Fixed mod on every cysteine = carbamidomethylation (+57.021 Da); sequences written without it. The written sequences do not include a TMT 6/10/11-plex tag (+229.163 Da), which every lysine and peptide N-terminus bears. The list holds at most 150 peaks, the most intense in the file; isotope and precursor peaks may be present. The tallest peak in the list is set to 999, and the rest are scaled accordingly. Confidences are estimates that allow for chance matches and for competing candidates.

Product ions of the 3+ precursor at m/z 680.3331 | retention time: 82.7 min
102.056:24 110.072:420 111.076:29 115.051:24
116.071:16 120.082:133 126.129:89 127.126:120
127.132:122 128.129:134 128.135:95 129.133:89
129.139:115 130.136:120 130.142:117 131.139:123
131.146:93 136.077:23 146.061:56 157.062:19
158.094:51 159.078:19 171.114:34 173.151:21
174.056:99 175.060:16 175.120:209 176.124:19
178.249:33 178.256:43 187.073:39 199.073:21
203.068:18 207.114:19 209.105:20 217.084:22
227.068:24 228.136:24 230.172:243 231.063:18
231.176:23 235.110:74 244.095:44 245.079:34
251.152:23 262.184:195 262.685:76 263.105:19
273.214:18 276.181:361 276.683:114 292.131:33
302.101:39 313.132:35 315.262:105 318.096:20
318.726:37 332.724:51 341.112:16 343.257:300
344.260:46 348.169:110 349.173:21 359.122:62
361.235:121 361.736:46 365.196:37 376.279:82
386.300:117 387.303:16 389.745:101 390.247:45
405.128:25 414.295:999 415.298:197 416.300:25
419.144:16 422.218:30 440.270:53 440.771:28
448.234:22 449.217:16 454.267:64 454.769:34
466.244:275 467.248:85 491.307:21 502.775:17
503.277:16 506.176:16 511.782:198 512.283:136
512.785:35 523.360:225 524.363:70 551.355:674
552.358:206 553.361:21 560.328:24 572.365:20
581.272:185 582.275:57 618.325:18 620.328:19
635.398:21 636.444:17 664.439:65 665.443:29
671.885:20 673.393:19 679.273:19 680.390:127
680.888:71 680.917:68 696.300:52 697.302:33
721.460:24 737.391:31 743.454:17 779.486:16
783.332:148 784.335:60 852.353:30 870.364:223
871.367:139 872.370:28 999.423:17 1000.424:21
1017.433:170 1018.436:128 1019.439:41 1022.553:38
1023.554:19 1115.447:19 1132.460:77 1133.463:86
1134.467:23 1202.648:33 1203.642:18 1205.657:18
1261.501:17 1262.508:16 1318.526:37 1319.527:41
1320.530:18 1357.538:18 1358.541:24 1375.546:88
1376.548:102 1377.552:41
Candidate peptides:
#1 LAHLGGEDFSSDDTW[Trp->Kynurenin]R	0.90
Modifications: oxidation to kynurenine on W15
Mass error: +8.8 ppm
Matched intensity: 87%
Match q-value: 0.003
From protein: Swt1-like HEPN domain-containing protein (Dhaf_0639, B8FV58)
Location: 104-119
Taxon: Desulfitobacterium hafniense
Neutral mass: 2037.977 Da
Order not shown by the fragments: none
Ions assigned:
immonium E: 102.056
immonium H: 110.072
immonium H 13C: 111.076
int. GG: 115.051
immonium F: 120.082
reporter ion: 126.129
reporter ion: 127.126
reporter ion: 127.132
reporter ion: 128.129
reporter ion: 128.135
reporter ion: 129.133
reporter ion: 129.139
reporter ion: 130.136
reporter ion: 130.142
reporter ion: 131.139
reporter ion: 131.146
y1-NH3: 158.094
int. GE-CO: 159.078
int. LG: 171.114
y1: 175.120
y1 13C: 176.124
int. GE: 187.073
int. DT-H2O: 199.073
int. SD: 203.068
int. FS-CO: 207.114
int. AH: 209.105
int. DT: 217.084
int. ED-H2O: 227.068
int. LGG: 228.136
intact tag: 230.172
int. DD: 231.063
intact tag 13C: 231.176
int. FS: 235.110
int. GGE: 244.095
int. ED: 245.079
int. HL: 251.152
int. DF: 263.105
b3^2+: 276.181
b3^2+ 13C: 276.683
int. TW[Trp->Kynurenin]: 292.131
int. GED: 302.101
a1: 315.262
int. SDD: 318.096
b4^2+: 332.724
b1: 343.257
b1 13C: 344.260
y2-NH3: 348.169
y2-NH3 13C: 349.173
int. GGED: 359.122
b5^2+: 361.235
b5^2+ 13C: 361.736
y2: 365.196
a2: 386.300
a2 13C: 387.303
b6^2+: 389.745
b6^2+ 13C: 390.247
int. SSDD: 405.128
b2: 414.295
b2 13C: 415.298
b2 13C2: 416.300
int. SDDT: 419.144
y3-H2O: 448.234
y3-NH3: 449.217
b7^2+: 454.267
b7^2+ 13C: 454.769
y3: 466.244
y3 13C: 467.248
b8-H2O^2+: 502.775
b8-H2O^2+ 13C: 503.277
b8^2+: 511.782
b8^2+ 13C: 512.283
b8^2+ 13C2: 512.785
a3: 523.360
a3 13C: 524.363
b3: 551.355
b3 13C: 552.358
b3 13C2: 553.361
y4: 581.272
y4 13C: 582.275
a4: 636.444
b4: 664.439
b4 13C: 665.443
y5: 696.300
y5 13C: 697.302
b5: 721.460
y6: 783.332
y6 13C: 784.335
y7-H2O: 852.353
y7: 870.364
y7 13C: 871.367
y7 13C2: 872.370
y8-H2O: 999.423
y8: 1017.433
y8 13C: 1018.436
y8 13C2: 1019.439
b8: 1022.553
b8 13C: 1023.554
y9: 1132.460
y9 13C: 1133.463
y9 13C2: 1134.467
y10: 1261.501
y10 13C: 1262.508
y11: 1318.526
y11 13C: 1319.527
y11 13C2: 1320.530
y12-H2O: 1357.538
y12-H2O 13C: 1358.541
y12: 1375.546
y12 13C: 1376.548
y12 13C2: 1377.552

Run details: Derived from Desulfitobacterium hafniense DCB-2. The digestion used trypsin. Fragmentation was carried out by HCD, with Orbitrap Fusion Lumos as the instrument.